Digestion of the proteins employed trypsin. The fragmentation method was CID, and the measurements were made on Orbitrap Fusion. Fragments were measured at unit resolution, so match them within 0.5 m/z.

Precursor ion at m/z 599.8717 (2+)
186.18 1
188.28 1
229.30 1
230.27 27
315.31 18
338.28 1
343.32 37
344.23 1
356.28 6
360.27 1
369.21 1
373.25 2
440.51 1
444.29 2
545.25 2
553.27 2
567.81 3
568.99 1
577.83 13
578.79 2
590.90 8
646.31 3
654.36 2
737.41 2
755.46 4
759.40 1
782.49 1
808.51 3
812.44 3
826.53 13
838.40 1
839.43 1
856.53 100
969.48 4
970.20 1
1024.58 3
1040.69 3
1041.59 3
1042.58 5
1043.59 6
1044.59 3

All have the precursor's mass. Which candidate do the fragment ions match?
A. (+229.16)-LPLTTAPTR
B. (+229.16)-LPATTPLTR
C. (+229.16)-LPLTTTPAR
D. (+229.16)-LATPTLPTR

Which one? A, (+229.16)-LPLTTAPTR.

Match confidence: 99%
Ions assigned:
315.31	a1
343.32	b1
356.28	y3-NH3
545.25	y5
553.27	b3
590.90	prec-H2O++
646.31	y6
654.36	b4
737.41	b5-H2O
755.46	b5
808.51	b6-H2O
826.53	b6
856.53	y8
1024.58	b8